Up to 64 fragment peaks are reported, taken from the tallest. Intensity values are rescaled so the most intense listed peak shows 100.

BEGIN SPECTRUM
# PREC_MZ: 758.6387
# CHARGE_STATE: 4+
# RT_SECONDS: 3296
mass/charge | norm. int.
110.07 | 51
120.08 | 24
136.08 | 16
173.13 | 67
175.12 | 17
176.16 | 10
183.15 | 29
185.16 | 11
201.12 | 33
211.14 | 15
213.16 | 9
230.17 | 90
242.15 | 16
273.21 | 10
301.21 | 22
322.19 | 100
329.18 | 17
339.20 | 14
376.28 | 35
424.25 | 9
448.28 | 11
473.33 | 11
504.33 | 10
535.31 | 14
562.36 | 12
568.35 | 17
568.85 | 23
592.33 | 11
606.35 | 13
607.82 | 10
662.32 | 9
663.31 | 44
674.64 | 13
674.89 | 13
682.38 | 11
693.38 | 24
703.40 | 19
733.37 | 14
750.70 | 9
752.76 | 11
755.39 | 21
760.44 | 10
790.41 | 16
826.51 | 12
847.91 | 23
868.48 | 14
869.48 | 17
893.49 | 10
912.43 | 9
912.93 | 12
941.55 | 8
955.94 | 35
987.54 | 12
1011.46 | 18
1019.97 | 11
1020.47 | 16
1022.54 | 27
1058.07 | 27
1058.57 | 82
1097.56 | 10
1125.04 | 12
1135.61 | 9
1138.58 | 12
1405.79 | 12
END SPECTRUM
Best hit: TVAGIIVEPIQSEGGDNHASDDFFRK(tmt)
Posterior probability: 0.90
Precursor mass error: +0.2 ppm; Protein: 4-aminobutyrate aminotransferase, mitochondrial (Abat, P61922)
Ion assignments: 376.28 y1 | 826.51 y4 | 941.55 y5 | 607.82 y8^2 | 733.37 y10^2 | 847.91 y13^2 | 912.43 y14^2 | 955.94 y15^2 | 1019.97 y16^2 | 1125.04 y18^2 | 201.12 b2 | 329.18 b4 | 1011.46 y16-NH3^2 | 424.25 b5-H2O | 173.13 a2 | 242.15 AGI internal | 339.20 PIQ internal | 110.07 imm. H | 120.08 imm. F | 230.17 whole tag | 912.93 y14^2 13C | 1020.47 y16^2 13C

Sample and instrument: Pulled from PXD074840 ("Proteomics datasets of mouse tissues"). Sample organism: Mus musculus. The digest was prepared with trypsin. MS instrument: Orbitrap Exploris 240 | fragmentation: HCD.